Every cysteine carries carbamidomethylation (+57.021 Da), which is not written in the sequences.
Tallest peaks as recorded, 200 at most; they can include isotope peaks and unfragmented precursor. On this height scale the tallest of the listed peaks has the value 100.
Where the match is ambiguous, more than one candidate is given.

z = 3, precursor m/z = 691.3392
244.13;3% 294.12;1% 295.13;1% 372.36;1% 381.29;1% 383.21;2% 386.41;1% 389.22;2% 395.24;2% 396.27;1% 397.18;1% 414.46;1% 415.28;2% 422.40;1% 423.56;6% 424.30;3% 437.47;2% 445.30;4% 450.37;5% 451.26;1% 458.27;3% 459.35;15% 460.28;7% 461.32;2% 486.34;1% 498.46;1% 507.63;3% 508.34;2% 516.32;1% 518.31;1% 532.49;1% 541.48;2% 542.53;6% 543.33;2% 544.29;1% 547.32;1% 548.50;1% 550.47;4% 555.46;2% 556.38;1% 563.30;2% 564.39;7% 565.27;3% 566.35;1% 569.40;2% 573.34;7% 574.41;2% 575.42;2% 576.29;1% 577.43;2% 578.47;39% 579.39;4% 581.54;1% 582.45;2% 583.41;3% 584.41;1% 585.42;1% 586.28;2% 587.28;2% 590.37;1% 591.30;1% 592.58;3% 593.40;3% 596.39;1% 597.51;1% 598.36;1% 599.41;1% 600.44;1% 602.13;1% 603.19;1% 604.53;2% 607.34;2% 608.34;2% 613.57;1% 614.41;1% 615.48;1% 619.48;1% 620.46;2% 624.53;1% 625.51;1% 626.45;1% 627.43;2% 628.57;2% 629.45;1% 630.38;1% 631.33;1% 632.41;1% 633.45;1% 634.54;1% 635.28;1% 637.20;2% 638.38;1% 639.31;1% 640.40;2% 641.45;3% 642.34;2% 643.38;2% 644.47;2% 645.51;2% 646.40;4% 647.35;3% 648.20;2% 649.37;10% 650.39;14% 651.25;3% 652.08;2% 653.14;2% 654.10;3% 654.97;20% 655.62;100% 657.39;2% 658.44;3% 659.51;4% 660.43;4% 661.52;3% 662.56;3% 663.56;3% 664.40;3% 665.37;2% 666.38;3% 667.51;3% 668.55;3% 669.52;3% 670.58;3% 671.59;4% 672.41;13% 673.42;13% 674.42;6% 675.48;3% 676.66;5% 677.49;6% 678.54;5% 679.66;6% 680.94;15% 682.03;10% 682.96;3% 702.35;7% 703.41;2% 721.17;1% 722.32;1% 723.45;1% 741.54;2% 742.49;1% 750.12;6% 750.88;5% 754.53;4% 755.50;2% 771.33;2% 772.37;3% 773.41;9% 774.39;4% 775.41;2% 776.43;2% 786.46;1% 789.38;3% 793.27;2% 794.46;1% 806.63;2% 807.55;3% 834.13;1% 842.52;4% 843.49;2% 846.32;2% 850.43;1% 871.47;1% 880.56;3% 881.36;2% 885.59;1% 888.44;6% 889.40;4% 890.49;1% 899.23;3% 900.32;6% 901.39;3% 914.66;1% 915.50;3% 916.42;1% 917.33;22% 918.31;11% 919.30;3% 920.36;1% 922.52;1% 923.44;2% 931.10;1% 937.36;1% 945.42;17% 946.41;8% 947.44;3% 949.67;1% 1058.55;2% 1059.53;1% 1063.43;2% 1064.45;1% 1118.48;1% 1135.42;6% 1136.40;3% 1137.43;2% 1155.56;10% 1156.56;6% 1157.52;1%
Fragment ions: 389.22 is y3; 573.34 is y5; 702.35 is y6; 773.41 is y7; 888.44 is y8; 945.42 is y9; 1155.56 is y11; 578.47 is y11++; 789.38 is b7; 917.33 is b9; 459.35 is b9++; 650.39 is b13++; 900.32 is b9-NH3; 574.41 is y5 isotope; 703.41 is y6 isotope; 774.39 is y7 isotope; 889.40 is y8 isotope; 901.39 is b9-NH3 isotope; 918.31 is b9 isotope; 946.41 is y9 isotope; 1156.56 is y11 isotope
Putative peptide: [Delta:H(2)C(2)]-QGTHDSHGAPLGDAEIALTR, 85%
Modified residues: an acetaldehyde adduct on the N-terminus; Precursor mass error: -6.0 ppm; Explained intensity: 26%; Bond coverage: 8 of 19; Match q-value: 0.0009; Measured neutral mass: 2070.996 Da; Order taken from the database: Q1-H7, G8-A9, P10-L11, I16-A17, L18-R20

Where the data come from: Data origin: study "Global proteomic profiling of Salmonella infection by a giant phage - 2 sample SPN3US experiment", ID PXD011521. The peptides result from digestion with trypsin. The peptides were measured on LTQ Orbitrap Velos. MS2 resolution: low (0.5 m/z tolerance).